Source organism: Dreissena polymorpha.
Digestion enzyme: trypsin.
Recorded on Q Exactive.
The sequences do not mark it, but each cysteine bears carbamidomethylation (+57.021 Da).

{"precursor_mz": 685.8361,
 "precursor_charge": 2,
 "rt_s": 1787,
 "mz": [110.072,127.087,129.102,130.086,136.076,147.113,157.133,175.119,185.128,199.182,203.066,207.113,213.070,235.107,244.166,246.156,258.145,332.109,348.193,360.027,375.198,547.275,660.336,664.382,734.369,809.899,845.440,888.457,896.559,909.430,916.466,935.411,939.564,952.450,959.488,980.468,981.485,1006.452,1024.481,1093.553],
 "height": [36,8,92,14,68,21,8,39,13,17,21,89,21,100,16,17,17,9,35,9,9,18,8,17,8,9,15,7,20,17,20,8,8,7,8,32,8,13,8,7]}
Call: AYIAAM(+15.99)DTAK(+43.01)EK, 35%
Observed mass: 1369.658 Da
Marked peaks: y1 147.113, y6 734.369, y8 952.450, b2 235.107, b3 348.193, y1-H2O 129.102, y1-NH3 130.086, y2-H2O 258.145, y8-NH3 935.411, y9-CH4SO 959.488, y9-NH3 1006.452, a2 207.113, IA-CO internal 157.133, IA internal 185.128, immonium Y 136.076